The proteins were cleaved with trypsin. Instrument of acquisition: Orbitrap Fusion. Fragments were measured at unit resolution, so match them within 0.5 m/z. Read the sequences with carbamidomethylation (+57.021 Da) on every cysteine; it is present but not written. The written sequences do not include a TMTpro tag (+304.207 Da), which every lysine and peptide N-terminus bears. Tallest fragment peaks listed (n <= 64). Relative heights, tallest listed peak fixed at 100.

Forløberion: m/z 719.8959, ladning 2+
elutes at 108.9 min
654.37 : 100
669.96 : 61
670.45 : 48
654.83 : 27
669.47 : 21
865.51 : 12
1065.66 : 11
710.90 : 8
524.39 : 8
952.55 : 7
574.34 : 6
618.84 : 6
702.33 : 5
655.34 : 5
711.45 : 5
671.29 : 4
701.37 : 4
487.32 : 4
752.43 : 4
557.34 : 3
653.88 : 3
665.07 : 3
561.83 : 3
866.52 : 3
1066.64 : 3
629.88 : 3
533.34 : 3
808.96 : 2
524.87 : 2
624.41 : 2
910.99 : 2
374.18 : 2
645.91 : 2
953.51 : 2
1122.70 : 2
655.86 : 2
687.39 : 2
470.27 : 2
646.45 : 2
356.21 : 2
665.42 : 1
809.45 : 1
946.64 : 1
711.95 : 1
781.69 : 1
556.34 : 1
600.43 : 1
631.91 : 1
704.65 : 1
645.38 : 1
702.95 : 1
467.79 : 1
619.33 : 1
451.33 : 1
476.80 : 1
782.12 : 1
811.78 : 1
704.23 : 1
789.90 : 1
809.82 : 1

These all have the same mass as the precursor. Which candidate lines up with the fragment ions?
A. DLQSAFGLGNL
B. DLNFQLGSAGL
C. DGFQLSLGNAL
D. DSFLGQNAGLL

(C)

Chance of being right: 99%
Fragment assignments: y_5 = 487.32, y_6 +S = 574.34, b_4 = 752.43, b_5 +L = 865.51, b_6 +S = 952.55, b_7 +L = 1065.66, y_6-NH3 = 557.34, y_7-H2O = 669.47, y_7-NH3 = 670.45, prec-H2O²⁺ = 710.90, y_7-NH3+i = 671.29, b_5+i = 866.52, b_6+i = 953.51, b_7+i = 1066.64